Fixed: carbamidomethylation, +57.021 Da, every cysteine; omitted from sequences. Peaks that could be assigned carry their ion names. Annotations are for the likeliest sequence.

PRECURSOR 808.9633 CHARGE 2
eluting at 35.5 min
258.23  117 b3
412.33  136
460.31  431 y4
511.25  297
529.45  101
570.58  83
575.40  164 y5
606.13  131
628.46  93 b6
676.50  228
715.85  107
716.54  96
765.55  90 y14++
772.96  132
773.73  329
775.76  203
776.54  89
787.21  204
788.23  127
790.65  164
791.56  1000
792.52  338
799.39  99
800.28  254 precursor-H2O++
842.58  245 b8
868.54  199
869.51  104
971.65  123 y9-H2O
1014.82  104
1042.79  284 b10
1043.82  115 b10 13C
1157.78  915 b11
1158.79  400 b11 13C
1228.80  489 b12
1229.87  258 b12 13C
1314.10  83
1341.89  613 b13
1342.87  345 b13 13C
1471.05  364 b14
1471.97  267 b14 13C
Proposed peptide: SVATIRTLSIDAIEK
How sure: confident
Modified residues: none; Elemental formula: C70H125N19O24; Error: -1.5 ppm; Bonds covered: 9 of 14; Protein match: Transketolase (tkt, P45694); Residues: 8-22; Organism: Bacillus subtilis; Neutral mass: 1615.912 Da; Order not fixed by the main ion series: V2-A3, T4-R6, T7-L8, S9-I10

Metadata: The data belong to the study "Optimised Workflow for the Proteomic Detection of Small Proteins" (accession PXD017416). The analysed material came from Bacillus subtilis subsp. subtilis str. 168. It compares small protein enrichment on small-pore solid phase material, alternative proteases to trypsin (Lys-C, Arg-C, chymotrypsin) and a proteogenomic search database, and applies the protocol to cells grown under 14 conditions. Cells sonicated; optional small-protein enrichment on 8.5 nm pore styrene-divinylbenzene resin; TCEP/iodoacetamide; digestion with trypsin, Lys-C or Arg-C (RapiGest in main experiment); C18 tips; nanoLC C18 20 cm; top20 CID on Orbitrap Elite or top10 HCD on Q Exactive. Sample conditions: strain: 168 trp+; material: cells (intracellular proteins); extract: Lys-C digest; method: LTQ Orbitrap Elite, CID. The digest was prepared with trypsin. Dissociation method: CID. Low-resolution MS/MS; allow 0.5 m/z on fragment masses.